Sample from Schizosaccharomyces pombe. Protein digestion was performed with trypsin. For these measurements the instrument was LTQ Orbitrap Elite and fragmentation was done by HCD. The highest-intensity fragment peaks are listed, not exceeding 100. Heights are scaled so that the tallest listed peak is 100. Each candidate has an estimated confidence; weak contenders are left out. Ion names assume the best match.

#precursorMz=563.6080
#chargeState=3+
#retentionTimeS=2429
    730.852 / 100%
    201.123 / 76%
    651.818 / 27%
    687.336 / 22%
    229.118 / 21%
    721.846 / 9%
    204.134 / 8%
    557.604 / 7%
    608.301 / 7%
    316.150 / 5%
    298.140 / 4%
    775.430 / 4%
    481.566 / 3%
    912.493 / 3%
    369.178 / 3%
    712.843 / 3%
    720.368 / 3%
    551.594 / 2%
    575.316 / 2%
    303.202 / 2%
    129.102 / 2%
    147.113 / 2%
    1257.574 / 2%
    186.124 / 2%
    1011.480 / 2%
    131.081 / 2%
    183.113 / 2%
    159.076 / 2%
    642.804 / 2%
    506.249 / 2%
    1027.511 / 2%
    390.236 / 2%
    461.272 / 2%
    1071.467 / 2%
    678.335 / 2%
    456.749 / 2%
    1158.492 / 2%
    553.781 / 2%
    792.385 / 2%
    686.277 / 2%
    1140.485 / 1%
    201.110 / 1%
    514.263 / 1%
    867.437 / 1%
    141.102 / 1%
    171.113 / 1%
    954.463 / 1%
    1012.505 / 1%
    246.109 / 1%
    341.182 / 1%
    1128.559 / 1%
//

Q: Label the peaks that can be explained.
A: y1 +K (147.113); y2 +G (204.134); y3 +V (303.202); y4 +S (390.236); y5 +A (461.272); y6 +N (575.316); y8 +SL (775.430); y9 +H (912.493); y9++ (456.749); y10 +D (1027.511); y10++ (514.263); y11 +T (1128.559); y12++ +S (608.301); y13++ +S (651.818); y14++ +A (687.336); y15++ +S (730.852); b2 +DL (229.118); b3 +S (316.150); y1-H2O (129.102); y2-H2O (186.124); y14-H2O++ (678.335); y15-H2O++ (721.846); b3-H2O (298.140); b4-H2O (369.178); a2 (201.123); parent-H2O+++ (557.604); int. SA-CO (131.081); int. SA (159.076); int. SAS (246.109)

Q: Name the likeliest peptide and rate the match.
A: DLSASSTDHSLNASVGK (confidence 0.99)

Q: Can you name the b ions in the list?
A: b2 and b3.

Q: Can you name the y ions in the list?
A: y1, y2, y3, y4, y5, y6, y8, y9, y10, y11, y12, y13, y14 and y15.